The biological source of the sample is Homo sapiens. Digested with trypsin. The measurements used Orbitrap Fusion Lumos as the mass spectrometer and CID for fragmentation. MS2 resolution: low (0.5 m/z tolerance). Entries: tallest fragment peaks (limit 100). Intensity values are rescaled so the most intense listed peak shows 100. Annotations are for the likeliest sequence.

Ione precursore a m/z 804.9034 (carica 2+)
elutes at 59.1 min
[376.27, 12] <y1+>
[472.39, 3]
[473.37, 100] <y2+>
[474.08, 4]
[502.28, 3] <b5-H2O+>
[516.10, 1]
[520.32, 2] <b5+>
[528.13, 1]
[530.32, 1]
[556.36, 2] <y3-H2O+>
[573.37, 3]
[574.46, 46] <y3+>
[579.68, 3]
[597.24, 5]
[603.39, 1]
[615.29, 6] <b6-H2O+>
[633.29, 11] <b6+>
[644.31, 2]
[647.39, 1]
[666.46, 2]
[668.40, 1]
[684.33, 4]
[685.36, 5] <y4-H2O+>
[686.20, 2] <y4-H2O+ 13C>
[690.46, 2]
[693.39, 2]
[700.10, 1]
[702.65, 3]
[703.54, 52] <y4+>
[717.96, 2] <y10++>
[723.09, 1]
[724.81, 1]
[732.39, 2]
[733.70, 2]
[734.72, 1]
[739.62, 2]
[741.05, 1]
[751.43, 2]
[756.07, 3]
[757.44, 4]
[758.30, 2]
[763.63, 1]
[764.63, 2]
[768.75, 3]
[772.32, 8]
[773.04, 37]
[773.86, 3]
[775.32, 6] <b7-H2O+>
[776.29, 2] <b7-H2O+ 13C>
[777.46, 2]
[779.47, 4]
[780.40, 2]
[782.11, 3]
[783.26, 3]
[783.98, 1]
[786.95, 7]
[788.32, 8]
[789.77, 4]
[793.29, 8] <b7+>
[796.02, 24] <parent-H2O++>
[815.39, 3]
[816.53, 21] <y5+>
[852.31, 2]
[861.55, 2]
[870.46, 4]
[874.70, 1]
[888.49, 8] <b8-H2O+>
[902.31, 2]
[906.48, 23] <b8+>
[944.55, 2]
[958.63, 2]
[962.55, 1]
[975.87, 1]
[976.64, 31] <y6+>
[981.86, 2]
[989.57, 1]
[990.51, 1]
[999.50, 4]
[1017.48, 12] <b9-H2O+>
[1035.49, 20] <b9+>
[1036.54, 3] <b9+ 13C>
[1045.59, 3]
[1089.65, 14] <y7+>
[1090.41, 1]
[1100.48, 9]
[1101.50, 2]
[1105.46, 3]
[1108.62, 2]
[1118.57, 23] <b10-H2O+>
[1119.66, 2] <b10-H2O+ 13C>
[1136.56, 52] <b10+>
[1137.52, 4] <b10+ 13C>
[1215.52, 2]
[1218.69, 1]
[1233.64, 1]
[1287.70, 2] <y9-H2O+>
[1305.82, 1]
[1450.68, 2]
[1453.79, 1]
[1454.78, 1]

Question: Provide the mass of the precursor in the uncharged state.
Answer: The m/z less the proton mass (1.00728), all multiplied by 2, is 1607.792 Da.

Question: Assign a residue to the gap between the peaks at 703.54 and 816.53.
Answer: A gap of 112.99 fits leucine or isoleucine (L/I), residue mass 113.08.

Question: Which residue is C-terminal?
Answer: Lysine [K].

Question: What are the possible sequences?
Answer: SSESELC[+57.0215]IETPK[+229.1629] - near certain

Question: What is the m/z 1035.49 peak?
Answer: For m/z 1035.49, the assignment is b9+: the first 9 residues (SSESELCIE), charge 1+.

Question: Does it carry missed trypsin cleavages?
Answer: Missed cleavages: none.